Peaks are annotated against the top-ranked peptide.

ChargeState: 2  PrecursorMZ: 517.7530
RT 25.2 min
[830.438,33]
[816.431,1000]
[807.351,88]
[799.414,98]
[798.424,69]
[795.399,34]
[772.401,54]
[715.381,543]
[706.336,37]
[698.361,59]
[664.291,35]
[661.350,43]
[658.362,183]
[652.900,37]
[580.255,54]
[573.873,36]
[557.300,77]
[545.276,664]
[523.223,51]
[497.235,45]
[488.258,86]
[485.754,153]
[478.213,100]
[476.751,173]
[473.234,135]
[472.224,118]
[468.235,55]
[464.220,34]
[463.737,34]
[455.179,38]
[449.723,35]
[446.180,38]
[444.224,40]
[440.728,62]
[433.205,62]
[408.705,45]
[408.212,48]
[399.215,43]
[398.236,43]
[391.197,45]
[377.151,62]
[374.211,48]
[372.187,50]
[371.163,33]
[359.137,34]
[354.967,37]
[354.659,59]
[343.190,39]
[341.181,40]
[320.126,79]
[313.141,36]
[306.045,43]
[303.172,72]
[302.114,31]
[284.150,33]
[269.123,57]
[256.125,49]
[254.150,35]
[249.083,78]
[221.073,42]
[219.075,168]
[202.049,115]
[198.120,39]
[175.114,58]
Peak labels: 303.172 y2 +QR, 374.211 y3 +A, 488.258 y4 +N, 545.276 y5 +G, 658.362 y6 +L, 715.381 y7 +G, 816.431 y8 +T, 320.126 b3 +AM[+15.9949]T, 377.151 b4 +G, 698.361 y7-NH3, 798.424 y8-H2O, 799.414 y8-NH3, 473.234 y9-H2O 2+, 302.114 b3-H2O, 359.137 b4-H2O, 472.224 b5-H2O, 485.754 prec-CH4SO 2+, 371.163 internal-GNAQ
Match: AM[+15.9949]TGLGNAQR (confident, 99%)
Monoisotopic mass: 1033.4975 Da
Precursor error: -5.8 ppm
Bonds covered: 7 of 9
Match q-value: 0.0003
From protein: Internal virion protein (gp36, A9J7C3)
Species: Pseudomonas phage
Residues whose order the peaks leave open: A1-M2, Q9-R10

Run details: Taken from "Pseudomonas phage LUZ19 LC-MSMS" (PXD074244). Organism of origin: Pseudomonas phage LUZ19. SDT buffer lysis (SDS, DTT, 95°C), FASP trypsin digestion; nanoLC on Acclaim PepMap C18 (100 min gradient) with Impact II QTOF, CaptiveSpray nanoBooster, data-dependent CID MS/MS. Proteins were digested with trypsin. The experiment used impact II as its mass spectrometer.